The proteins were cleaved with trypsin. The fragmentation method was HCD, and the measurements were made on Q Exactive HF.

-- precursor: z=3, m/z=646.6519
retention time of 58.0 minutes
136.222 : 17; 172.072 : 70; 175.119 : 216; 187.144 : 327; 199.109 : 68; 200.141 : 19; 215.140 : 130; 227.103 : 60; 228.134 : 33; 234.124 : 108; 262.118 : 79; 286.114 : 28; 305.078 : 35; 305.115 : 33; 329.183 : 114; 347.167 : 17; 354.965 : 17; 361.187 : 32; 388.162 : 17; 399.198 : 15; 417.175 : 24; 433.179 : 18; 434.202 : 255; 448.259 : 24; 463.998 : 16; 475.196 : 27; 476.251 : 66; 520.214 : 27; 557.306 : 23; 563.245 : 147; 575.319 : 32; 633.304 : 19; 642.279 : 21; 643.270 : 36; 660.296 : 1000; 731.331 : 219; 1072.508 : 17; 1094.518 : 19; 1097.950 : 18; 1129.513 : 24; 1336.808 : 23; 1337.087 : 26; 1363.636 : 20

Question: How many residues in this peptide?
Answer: The peptide is 19 residues long.

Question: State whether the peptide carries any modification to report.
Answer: No reportable modification.

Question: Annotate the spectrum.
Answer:
175.119: y1+
347.167: y3+
434.202: y4+
563.245: y5+
660.296: y6+
731.331: y7+
1072.508: y11+
1129.513: y12+
1363.636: y14+
215.140: b2+
329.183: b3+
476.251: b4+
575.319: b5+
1094.518: b11+
417.175: y4-NH3+
642.279: y6-H2O+
643.270: y6-NH3+
557.306: b5-H2O+
187.144: a2+
448.259: a4+
172.072: internal-GN
199.109: internal-PE-CO
200.141: internal-LN-CO
227.103: internal-PE
228.134: internal-LN
234.124: internal-NF-CO
262.118: internal-NF
286.114: internal-GGGN
361.187: internal-NFV

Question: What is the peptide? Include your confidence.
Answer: TLNFVSFGGGNLAPESGDR (confidence 99%)

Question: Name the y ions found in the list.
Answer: y1, y3, y4, y5, y6, y7, y11, y12 and y14.